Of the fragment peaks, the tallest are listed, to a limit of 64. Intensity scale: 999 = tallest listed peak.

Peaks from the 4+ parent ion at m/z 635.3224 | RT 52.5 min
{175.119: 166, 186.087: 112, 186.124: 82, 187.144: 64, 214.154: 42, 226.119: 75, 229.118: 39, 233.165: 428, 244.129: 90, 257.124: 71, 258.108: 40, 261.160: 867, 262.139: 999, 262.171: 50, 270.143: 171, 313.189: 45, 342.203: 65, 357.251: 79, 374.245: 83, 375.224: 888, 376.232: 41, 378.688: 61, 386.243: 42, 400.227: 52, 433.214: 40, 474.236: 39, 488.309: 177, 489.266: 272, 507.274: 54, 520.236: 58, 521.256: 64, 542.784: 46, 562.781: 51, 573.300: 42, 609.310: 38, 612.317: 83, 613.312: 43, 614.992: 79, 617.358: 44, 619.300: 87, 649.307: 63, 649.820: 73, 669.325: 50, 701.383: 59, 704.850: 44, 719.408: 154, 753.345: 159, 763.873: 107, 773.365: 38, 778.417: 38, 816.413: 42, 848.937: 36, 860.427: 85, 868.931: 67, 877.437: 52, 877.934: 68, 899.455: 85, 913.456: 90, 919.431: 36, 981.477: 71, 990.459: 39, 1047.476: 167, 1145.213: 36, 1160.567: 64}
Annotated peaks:
- 175.12: y_1
- 520.24: y_4
- 619.30: y_5
- 378.69: y_6^2+
- 919.43: y_7
- 990.46: y_8
- 1047.48: y_9
- 1160.57: y_10
- 649.31: y_11^2+
- 433.21: y_11^3+
- 763.87: y_13^2+
- 848.94: y_15^2+
- 877.44: y_16^2+
- 386.24: b_3
- 899.46: b_10
- 868.93: y_16-NH3^2+
- 270.14: b_2-NH3
- 612.32: b_13-H2O^2+
- 877.93: y_16^2+ isotope
Interpretation: TK[Carbamidomethyl]VAAGEAGGITQHIGAYHVETDR 65% / [Carbamidomethyl]-TKVAAGEAGGITQHIGAYHVETDR 5%
Localization is not certain.
Neutral mass: 2537.260 Da

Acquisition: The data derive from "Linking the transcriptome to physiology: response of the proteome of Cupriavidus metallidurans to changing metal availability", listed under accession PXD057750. The sample derives from Cupriavidus metallidurans CH34. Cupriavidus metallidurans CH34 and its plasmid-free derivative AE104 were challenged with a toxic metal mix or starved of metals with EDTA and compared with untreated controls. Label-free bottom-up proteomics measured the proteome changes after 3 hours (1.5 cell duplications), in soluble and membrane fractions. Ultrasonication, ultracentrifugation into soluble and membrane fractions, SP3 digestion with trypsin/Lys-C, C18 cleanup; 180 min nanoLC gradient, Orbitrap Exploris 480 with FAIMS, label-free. Conditions of this sample: medium: Tris-buffered mineral salt medium with sodium gluconate. Peptides were produced with trypsin as the protease. Instrument: Orbitrap Exploris 480, HCD.